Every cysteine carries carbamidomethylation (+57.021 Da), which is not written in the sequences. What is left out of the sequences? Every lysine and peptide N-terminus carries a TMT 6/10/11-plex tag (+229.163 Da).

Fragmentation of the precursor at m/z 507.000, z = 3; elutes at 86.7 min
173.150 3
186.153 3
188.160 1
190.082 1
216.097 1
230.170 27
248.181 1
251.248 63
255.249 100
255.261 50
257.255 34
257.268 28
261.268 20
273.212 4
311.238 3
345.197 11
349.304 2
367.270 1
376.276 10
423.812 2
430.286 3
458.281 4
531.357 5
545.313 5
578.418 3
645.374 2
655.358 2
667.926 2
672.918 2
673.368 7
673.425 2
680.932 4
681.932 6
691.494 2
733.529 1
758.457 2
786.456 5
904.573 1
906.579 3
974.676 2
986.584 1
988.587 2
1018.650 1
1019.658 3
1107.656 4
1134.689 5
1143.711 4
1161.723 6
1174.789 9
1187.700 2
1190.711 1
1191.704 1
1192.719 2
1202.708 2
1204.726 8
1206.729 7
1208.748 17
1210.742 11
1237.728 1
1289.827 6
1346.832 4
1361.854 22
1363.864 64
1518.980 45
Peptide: DLSQLKK - 0.90
Modifications: only the fixed ones | Chemical formula: C60[13C]12H126N13[15N]3O18 | Calculated mass: 1517.9750 Da | Cleavages seen: 6 of 6 | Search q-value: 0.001 | Organism: Cyprinodon variegatus | Precursor neutral mass: 1517.978 Da | Residues the ladder does not order: none
Peak assignments: whole tag = 230.17, b1 = 345.20, y2^2+ = 367.27, y1 = 376.28, y3^2+ = 423.81, a2 = 430.29, b2 = 458.28, y5^2+ = 531.36, b3 = 545.31, a4 = 645.37, b4-H2O = 655.36, b4 = 673.37, y2 = 733.53, a5 = 758.46, b5 = 786.46, y4 = 974.68, b6 = 1143.71, y6 = 1174.79, p = 1518.98

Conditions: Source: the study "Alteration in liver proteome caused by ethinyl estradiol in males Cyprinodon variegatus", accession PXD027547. Sample organism: Cyprinodon variegatus. Conditions of this sample: run type: fraction series; material: liver; sex: male; TMT mix: 5 ethinyl estradiol 100 ng/L pools and 5 solvent control (DMSO) pools; time: 7 days exposure. Enzyme: trypsin. Which instrument? LTQ Orbitrap Elite.